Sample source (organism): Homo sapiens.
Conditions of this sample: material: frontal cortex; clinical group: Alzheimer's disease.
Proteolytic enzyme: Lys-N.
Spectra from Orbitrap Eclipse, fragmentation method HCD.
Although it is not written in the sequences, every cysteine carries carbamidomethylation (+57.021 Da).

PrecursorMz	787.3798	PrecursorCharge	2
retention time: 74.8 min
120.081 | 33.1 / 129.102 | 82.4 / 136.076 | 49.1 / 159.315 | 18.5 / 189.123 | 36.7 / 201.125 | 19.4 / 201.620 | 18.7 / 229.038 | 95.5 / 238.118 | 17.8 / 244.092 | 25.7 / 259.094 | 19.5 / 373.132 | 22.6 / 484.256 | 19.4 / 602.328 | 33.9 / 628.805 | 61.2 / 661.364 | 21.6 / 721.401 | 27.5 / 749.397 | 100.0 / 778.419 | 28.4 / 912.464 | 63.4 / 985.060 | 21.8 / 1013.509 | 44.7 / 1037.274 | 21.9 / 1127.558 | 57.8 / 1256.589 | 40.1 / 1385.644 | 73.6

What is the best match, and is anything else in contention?
KLCSLFYTNEEVA
Estimated probability: 99%

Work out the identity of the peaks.
120.08 F immonium, 136.08 Y immonium, 189.12 y2, 201.13 int. SL, 244.09 int. NE, 373.13 int. NEE, 602.33 b5, 628.81 b10 2+, 721.40 a6, 749.40 b6, 912.46 b7, 1013.51 b8, 1127.56 b9, 1256.59 b10, 1385.64 b11

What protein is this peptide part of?
Matrin-3 (MATR3, P43243), residues 804 to 816.

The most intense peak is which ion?
m/z 749.397 corresponds to b6, i.e. the first 6 residues (KLCSLF), charge 1+.

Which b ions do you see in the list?
b5, b6, b7, b8, b9, b10 and b11.